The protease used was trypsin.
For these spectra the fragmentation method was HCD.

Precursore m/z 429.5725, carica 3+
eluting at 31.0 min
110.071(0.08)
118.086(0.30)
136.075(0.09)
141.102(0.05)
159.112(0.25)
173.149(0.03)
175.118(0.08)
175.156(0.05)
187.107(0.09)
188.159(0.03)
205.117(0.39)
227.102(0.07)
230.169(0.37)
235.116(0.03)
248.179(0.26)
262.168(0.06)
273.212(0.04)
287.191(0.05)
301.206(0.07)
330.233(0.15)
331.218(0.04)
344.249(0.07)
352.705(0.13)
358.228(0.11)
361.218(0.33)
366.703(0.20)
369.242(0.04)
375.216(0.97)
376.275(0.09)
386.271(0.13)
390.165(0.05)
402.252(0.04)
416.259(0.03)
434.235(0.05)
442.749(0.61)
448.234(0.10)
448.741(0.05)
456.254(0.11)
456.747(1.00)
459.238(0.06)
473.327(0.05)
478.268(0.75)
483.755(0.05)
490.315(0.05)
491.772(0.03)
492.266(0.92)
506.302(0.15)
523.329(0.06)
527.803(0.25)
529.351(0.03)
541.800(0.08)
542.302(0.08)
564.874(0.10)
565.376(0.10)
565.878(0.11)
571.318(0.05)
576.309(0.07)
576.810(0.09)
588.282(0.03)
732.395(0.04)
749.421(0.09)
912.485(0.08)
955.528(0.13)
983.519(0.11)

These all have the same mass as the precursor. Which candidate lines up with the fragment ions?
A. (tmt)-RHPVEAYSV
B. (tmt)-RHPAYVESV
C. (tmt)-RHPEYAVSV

The answer is C.

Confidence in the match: confident, 99%
Fragment annotation:
110.071,immonium H
118.086,y1
136.075,immonium Y
187.107,y2-H2O
205.117,y2
227.102,int(PE)
230.169,tag ion
235.116,int(HP)
262.168,b2^2
366.703,b4-NH3^2
375.216,b4^2
386.271,b1
390.165,int(PEY)
448.234,b5-NH3^2
456.747,b5^2
483.755,b6-NH3^2
492.266,b6^2
506.302,b2-NH3
523.329,b2
541.800,b7^2
542.302,b7^2 isotope
576.309,b8-H2O^2
576.810,b8-H2O^2 isotope
732.395,b4-NH3
749.421,b4
912.485,b5
955.528,a6
983.519,b6